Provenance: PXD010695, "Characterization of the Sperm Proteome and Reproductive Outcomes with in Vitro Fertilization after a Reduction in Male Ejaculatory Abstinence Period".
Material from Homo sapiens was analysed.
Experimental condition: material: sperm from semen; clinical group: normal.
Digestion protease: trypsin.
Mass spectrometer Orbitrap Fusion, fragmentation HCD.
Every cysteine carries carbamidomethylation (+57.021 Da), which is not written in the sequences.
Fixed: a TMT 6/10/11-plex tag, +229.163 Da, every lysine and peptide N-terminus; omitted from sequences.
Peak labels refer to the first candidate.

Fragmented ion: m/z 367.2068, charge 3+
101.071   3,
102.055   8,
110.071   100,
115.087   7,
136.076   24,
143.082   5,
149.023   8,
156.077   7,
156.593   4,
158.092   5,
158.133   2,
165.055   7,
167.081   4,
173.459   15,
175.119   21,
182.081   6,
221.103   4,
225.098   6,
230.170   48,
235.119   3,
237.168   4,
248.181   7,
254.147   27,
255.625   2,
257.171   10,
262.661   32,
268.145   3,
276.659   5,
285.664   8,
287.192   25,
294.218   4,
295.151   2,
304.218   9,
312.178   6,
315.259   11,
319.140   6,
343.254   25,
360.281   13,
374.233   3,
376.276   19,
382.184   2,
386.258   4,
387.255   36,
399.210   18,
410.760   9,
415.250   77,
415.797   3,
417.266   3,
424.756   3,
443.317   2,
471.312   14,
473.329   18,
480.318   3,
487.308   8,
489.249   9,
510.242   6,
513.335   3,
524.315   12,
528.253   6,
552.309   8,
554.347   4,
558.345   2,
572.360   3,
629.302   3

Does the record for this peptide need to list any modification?
No modifications to list.

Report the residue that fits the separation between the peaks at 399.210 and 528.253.
Observed difference: 129.043. Matching residue: glutamate (E). Residue mass: 129.043.

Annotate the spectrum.
175.119 is y1, 312.178 is y2, 156.593 is y2++, 399.210 is y3, 528.253 is y4, 629.302 is y5, 343.254 is b1, 471.312 is b2, 572.360 is b3, 158.092 is y1-NH3, 295.151 is y2-NH3, 382.184 is y3-NH3, 510.242 is y4-H2O, 255.625 is y4-H2O++, 554.347 is b3-H2O, 315.259 is a1, 443.317 is a2, 101.071 is imm. Q, 102.055 is imm. E, 110.071 is imm. H, 230.170 is intact tag

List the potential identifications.
* IQTESHR 99%

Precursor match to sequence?
With a calculated m/z of 367.2068, the error comes to +0.1 ppm.